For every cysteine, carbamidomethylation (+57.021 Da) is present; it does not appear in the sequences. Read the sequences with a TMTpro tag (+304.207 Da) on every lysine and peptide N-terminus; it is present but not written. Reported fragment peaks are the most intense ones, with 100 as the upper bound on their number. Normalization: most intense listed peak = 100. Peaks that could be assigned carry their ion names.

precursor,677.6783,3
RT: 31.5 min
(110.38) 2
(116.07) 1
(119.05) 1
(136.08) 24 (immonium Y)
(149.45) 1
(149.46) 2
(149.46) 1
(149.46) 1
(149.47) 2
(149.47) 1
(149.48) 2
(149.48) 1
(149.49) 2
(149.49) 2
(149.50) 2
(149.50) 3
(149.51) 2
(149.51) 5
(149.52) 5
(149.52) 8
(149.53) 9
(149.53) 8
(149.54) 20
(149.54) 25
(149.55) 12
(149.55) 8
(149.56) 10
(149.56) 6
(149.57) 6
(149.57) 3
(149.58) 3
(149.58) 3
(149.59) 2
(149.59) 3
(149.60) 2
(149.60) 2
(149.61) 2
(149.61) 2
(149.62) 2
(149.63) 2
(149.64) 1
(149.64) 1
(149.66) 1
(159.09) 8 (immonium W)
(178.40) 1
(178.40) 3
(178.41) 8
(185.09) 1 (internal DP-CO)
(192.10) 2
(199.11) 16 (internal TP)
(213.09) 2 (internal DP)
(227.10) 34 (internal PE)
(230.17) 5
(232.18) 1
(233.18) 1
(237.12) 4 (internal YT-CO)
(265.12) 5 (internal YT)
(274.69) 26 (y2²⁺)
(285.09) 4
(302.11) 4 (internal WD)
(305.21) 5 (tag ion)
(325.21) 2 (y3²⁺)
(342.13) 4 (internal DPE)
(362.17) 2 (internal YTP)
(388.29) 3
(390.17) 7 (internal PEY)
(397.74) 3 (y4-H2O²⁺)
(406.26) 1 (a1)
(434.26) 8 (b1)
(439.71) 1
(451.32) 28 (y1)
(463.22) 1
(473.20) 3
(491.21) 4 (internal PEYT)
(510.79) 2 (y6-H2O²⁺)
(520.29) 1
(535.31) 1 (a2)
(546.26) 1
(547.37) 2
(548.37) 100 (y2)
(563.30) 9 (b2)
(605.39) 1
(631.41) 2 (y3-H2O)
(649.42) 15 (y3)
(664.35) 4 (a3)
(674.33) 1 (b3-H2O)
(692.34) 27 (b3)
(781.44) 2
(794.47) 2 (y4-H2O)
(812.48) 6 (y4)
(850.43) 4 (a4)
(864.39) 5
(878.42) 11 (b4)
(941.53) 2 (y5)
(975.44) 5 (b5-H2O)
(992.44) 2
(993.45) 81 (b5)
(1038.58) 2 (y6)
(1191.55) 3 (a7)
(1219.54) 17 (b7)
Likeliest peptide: EEEWDPEYTPK
P(correct): 99%
Formula: C80[13C]14H137N15[15N]4O30; Monoisotopic mass: 2030.0130 Da; Matched intensity: 68%; Observed mass: 2030.013 Da

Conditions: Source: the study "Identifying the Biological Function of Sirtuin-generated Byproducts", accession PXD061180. The sample was obtained from Homo sapiens. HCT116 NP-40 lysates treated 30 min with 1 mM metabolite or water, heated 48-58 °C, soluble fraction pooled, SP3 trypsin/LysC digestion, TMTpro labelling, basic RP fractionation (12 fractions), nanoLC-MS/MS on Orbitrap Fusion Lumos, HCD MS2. The sample: strain: HCT116; material: cell lysate; extract: soluble fraction after 48-58 °C heat gradient; multiplexed treatments: water control, O-acetyl-ADP-ribose, ADP-ribose, nicotinamide, NAD, AMP (1 mM each). Digest: trypsin. Spectra were acquired by HCD fragmentation; the instrument was Orbitrap Fusion Lumos.